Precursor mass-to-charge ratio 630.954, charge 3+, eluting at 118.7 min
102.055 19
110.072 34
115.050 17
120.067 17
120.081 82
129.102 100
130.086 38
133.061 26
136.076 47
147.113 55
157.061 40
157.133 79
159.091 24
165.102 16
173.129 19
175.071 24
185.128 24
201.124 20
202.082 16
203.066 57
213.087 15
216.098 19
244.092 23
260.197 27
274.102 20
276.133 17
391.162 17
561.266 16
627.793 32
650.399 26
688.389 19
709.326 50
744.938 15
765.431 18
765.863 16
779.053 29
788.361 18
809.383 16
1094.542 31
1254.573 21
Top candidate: SDASLYC(+57.02)DDVDIRFSK, 99%
Calculated monoisotopic mass: 1889.8465 Da | Share of listed intensity explained: 56% | Bonds covered: 9 of 15 | From protein: Ras-specific guanine nucleotide-releasing factor 1 (RASGRF1, Q13972)
Assigned peaks: 129.102 (y1-H2O) | 120.081 (imm F) | 203.066 (b2) | 147.113 (y1) | 709.326 (y11²⁺) | 136.076 (imm Y) | 130.086 (y1-NH3) | 627.793 (y10²⁺) | 1094.542 (y9) | 650.399 (y5) | 175.071 (a2) | 1254.573 (y10) | 201.124 (int(SL)) | 274.102 (b3) | 173.129 (int(SL-CO)) | 765.431 (y6) | 765.863 (y12²⁺) | 809.383 (y13²⁺)

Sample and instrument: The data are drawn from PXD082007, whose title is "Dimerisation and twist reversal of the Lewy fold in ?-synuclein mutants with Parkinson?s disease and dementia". The sample analysed here came from Homo sapiens. Conditions of this sample: material: brain; extract: sarkosyl-insoluble fraction; clinical group: Parkinson's disease; method: label-free LC-MS/MS, Q Exactive Plus. The protein sample was treated with trypsin for digestion. The peptide ions were fragmented by HCD.